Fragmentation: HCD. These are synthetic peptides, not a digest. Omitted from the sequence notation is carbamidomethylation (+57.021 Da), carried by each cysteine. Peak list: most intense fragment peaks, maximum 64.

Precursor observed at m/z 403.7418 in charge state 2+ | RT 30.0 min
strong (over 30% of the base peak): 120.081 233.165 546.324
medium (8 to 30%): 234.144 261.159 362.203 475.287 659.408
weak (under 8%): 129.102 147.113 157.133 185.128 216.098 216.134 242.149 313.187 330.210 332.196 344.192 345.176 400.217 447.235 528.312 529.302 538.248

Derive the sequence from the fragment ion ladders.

Precursor m/z = 403.7418, charge = 2+, neutral mass = 805.469 Da.

y-ion series, C-terminus onward, starting at 19.018 (water plus a proton):
y1 147.113: +128.095 = K
y2 234.144: +87.031 = S
y3 362.203: +128.059 = Q
y4 475.287: +113.084 = L/I
y5 546.324: +71.037 = A
y6 659.408: +113.084 = L/I
From: last y ion; to: whole peptide (MH+); difference: 147.07 = F

The b series goes from the N-terminus, and its starting value is a proton (1.007):
b2 261.159: +260.152 = a gap that fits F + L/I (order open)
b3 332.196: +71.037 = A

For the matched peptide, FLALQSK, the calculated mass is 805.470 Da. Caveat: nothing in these steps tells L from I.

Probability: 99%
Assignments: {"120.081": "immonium F", "129.102": "y_1-H2O", "147.113": "y_1", "157.133": "int LA-CO", "185.128": "int LA", "216.098": "int QS", "216.134": "y_2-H2O", "233.165": "a_2", "234.144": "y_2", "242.149": "int LQ", "261.159": "b_2", "313.187": "int ALQ", "330.210": "y_6²⁺", "332.196": "b_3", "344.192": "y_3-H2O", "345.176": "y_3-NH3", "362.203": "y_3", "400.217": "int ALQS", "475.287": "y_4", "528.312": "y_5-H2O", "529.302": "y_5-NH3", "546.324": "y_5", "659.408": "y_6"}